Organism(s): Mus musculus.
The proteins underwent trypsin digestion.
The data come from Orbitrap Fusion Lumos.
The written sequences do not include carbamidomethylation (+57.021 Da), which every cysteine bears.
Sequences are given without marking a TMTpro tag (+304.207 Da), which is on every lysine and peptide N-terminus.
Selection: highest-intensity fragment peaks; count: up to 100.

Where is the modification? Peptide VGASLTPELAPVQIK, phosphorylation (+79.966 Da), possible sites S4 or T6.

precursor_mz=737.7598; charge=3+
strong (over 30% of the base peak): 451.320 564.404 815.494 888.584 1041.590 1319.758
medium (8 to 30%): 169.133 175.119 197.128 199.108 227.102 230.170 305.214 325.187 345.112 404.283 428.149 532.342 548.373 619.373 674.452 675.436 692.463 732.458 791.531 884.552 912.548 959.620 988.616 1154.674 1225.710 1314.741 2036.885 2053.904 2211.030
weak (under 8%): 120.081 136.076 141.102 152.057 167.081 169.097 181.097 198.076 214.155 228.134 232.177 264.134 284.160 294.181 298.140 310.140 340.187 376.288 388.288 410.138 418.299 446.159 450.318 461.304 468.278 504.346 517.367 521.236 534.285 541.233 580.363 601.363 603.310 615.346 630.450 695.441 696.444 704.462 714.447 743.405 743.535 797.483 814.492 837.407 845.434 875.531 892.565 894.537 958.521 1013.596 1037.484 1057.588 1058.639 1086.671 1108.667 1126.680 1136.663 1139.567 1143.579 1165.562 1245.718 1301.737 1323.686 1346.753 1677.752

The ion evidence from b4 at 619.373 and b5 at 732.458 matches a modified T6 and not a modification on S4. The site is T6, and the peptide is written VGASLT[+79.9663]PELAPVQIK.

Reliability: 0.99
Peak assignments: {"y1 +K": 451.320, "y2 +I": 564.404, "y3 +Q": 692.463, "y4 +V": 791.531, "y5 +P": 888.584, "y6 +A": 959.620, "b1 +V": 404.283, "b2 +G": 461.304, "b3 +A": 532.342, "b4 +S": 619.373, "b5 +L": 732.458, "b8 +T[+79.9663]PE": 1139.567, "b10 +LA": 1323.686, "y3-H2O": 674.452, "y3-NH3": 675.436, "b4-H2O": 601.363, "b5-H2O": 714.447, "b6-H3PO4": 815.494, "b7-H3PO4": 912.548, "b8-H3PO4": 1041.590, "b9-H3PO4": 1154.674, "b10-H3PO4": 1225.710, "a1": 376.288, "a3": 504.346, "a5": 704.462, "int. AP-CO": 141.102, "int. AP": 169.097, "int. PV-CO": 169.133, "int. PV": 197.128, "int. PE-CO": 199.108, "int. PE": 227.102, "int. VQ": 228.134, "int. PVQ": 325.187, "int. PEL": 340.187, "whole tag": 305.214}
Further peaks fit a co-eluting peptide: LVILEGELER, charge 2, m/z 737.94; its peaks: y1 175.119, b2 517.367, y5 603.310, b3 630.450, b4 743.535, y7 845.434, y8 958.521, y9 1057.588, b7 1058.639